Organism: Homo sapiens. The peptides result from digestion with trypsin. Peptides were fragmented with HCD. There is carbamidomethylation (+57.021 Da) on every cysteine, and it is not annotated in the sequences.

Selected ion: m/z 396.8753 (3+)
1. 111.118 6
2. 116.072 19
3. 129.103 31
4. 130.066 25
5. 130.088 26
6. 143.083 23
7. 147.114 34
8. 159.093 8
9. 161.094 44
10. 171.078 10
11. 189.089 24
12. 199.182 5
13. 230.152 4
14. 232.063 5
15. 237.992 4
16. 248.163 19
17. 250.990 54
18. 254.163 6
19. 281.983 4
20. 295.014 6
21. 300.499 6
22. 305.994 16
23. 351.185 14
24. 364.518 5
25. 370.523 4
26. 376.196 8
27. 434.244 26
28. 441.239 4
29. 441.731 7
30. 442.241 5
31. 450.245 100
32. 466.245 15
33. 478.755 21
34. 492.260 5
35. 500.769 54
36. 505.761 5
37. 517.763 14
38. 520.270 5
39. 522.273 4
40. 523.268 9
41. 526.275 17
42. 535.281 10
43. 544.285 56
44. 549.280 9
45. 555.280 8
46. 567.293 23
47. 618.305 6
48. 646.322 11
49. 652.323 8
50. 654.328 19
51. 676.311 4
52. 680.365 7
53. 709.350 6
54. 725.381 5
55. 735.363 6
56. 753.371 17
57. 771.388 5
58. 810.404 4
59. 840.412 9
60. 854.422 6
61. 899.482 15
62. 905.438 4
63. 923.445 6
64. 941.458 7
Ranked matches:
  TSTPRPDWTK [99%]
Formula: C52H81N15O17 | Monoisotopic mass: 1187.5935 Da | Precursor error: +8.9 ppm | Matched intensity: 60% | Source protein: Translin-associated factor X-interacting protein 1 (TSNAXIP1, Q2TAA8) | Location: 316-325 | Taxon: Homo sapiens | Order taken from the database: P4-R5, P6-D7
Assignments: {"y1": 147.114, "y2": 248.163, "y3": 434.244, "y5": 646.322, "y7": 899.482, "y7 2+": 450.245, "y7 3+": 300.499, "y8 2+": 500.769, "y9 2+": 544.285, "b2": 189.089, "b8": 941.458, "y1-H2O": 129.103, "y1-NH3": 130.088, "y2-H2O": 230.152, "y2-NH3 2+": 116.072, "y7-H2O 2+": 441.239, "y7-NH3 2+": 441.731, "y8-NH3 2+": 492.260, "y9-H2O 2+": 535.281, "b2-H2O": 171.078, "b8-H2O": 923.445, "a2": 161.094, "PR internal": 254.163, "PRPD internal": 466.245, "PRPDW internal": 652.323, "PRPDWT internal": 753.371, "Imm-W": 159.093}